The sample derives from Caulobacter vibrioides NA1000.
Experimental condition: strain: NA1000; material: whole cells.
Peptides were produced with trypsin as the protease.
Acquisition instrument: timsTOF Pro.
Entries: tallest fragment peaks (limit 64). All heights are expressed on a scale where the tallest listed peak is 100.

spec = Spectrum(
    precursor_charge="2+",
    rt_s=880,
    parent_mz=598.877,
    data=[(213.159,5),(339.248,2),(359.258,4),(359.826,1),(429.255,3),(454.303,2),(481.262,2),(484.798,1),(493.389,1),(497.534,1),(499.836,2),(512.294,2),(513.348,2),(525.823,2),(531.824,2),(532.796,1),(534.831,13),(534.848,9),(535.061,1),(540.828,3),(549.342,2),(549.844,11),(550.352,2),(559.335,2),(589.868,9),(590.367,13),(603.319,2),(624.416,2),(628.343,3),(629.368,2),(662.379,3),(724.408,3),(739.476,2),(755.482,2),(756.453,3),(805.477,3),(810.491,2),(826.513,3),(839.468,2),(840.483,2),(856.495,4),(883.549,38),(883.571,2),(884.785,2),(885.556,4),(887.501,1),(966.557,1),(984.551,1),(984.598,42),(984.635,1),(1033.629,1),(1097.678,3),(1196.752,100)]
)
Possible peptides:
1) VITGANKRPLK - almost certain, 99%
Modified residues: none
Chemical formula: C53H97N17O14
Calculated mass: 1195.7401 Da
Bonds covered: 7 of 10
Organism: Caulobacter vibrioides
Precursor neutral mass: 1195.739 Da
Interpreted peaks:
513.348  y4
755.482  y6
826.513  y7
883.549  y8
984.598  y9
1097.678  y10
549.342  y10^2+
213.159  b2
525.823  b10^2+
624.416  y5-17
540.828  y10-17^2+
589.868  precursor-18^2+
590.367  precursor-17^2+